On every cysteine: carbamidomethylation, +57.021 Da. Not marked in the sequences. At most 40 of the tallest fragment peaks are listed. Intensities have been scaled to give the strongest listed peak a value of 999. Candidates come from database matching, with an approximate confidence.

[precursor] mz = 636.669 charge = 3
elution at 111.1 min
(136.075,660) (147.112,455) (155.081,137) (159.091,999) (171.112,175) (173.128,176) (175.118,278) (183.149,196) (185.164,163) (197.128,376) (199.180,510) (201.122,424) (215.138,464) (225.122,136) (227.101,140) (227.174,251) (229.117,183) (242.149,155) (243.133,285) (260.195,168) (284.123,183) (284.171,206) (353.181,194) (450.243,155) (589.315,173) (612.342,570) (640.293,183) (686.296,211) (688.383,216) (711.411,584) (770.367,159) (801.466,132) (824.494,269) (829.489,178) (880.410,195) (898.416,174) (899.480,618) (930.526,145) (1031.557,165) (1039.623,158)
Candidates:
  QLQAQEEAWIVGSLAHK 90%
Modifications: none
Elemental formula: C85H134N24O26
Theoretical neutral mass: 1906.9901 Da
Intensity explained: 35%
Protein's organism: Sparus aurata
Residues whose order the peaks leave open: Q1-L2, Q3-A8, G12-A15
Annotated peaks:
159.09  W immonium
711.41  y7
612.34  y6
147.11  y1
824.49  y8
284.17  y2
880.41  b8-H2O
353.18  b3-NH3
898.42  b8
242.15  b2
225.12  b2-NH3

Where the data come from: Species of origin: Sparus aurata. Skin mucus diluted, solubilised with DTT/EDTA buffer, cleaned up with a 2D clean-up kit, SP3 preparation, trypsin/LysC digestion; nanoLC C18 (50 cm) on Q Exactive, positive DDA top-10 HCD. The proteins had been digested by trypsin. Which instrument? Q Exactive.